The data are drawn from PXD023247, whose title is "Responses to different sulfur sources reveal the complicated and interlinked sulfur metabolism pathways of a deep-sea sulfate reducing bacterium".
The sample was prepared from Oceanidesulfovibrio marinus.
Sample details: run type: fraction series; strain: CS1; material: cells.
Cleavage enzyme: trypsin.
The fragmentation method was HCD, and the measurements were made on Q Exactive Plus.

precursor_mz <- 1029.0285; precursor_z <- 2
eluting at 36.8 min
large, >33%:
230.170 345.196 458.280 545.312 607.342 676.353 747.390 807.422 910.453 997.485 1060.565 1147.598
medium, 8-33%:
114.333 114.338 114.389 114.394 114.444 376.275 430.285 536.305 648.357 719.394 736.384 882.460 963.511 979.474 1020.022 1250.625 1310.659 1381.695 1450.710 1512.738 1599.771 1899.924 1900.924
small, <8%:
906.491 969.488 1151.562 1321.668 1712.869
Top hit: [+229.1629]-DLSMAYSPGVAEAC[+57.0215]K[+229.1629]
Confidence: confident
Not ruled out: none in contention
Chemical formula: C83[13C]8H147N19[15N]2O28S2
Protein: Malate dehydrogenase (DQK91_21620, A0A6P1ZBZ7)
Position in protein: 34-48
Measured neutral mass: 2056.042 Da
Peak labels:
1060.565	y8
747.390	b5
997.485	b7
910.453	b6
230.170	tag ion
1147.598	y9
345.196	b1
676.353	b4
607.342	y3
545.312	b3
458.280	b2
807.422	y5
376.275	y1
1310.659	y10
536.305	y2
1381.695	y11
1020.022	prec-H2O++
736.384	y4
1250.625	b10
963.511	y7
430.285	a2
1599.771	y13
1512.738	y12
979.474	b7-H2O
648.357	a4
1450.710	b12
882.460	a6
719.394	a5
1151.562	b9
906.491	y6
1321.668	b11
969.488	a7